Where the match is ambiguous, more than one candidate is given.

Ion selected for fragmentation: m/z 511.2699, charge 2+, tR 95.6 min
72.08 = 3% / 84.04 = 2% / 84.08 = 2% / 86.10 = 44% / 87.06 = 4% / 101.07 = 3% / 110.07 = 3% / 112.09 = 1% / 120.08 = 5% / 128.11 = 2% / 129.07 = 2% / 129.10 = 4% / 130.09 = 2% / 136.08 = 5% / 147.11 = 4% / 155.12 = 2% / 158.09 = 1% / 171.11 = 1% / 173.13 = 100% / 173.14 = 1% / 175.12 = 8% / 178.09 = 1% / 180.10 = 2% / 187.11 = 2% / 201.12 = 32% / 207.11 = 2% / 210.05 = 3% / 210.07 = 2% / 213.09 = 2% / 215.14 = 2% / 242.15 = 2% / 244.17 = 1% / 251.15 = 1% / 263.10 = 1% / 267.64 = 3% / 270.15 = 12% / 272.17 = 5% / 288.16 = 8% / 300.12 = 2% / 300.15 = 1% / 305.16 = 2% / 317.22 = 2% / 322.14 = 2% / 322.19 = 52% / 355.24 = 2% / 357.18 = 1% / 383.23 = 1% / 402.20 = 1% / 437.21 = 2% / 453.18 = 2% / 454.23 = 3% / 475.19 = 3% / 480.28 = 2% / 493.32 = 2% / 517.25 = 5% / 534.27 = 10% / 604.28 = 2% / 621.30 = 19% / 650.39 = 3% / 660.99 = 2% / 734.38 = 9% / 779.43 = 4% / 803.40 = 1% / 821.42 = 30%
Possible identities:
* SLSLSPDFR: 0.99
Chemical formula: C45H72N12O15 | Calculated mass: 1020.5240 Da | Mass error: +1.2 ppm | Bond coverage: 7 of 8 | Taxon: Caenorhabditis elegans | Order not shown by the fragments: S1-L2
Peaks accounted for: 175.12 [y1] | 322.19 [y2] | 437.21 [y3] | 534.27 [y4] | 267.64 [y4²⁺] | 621.30 [y5] | 734.38 [y6] | 821.42 [y7] | 201.12 [b2] | 288.16 [b3] | 158.09 [y1-NH3] | 305.16 [y2-NH3] | 517.25 [y4-NH3] | 604.28 [y5-NH3] | 803.40 [y7-H2O] | 402.20 [y7-H2O²⁺] | 270.15 [b3-H2O] | 383.23 [b4-H2O] | 173.13 [a2] | 213.09 [internal-PD] | 263.10 [internal-DF] | 300.12 [internal-SPD] | 86.10 [Imm-L/I] | 112.09 [Imm-R-NH3] | 120.08 [Imm-F]

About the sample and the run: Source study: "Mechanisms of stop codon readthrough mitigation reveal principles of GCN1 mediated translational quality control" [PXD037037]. The study covers Caenorhabditis elegans and Homo sapiens. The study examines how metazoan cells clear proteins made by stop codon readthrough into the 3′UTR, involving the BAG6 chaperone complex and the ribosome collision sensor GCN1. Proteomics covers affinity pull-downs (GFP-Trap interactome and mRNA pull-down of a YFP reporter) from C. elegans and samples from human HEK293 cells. Enzyme: trypsin. For these measurements the instrument was Q Exactive HF and fragmentation was done by HCD.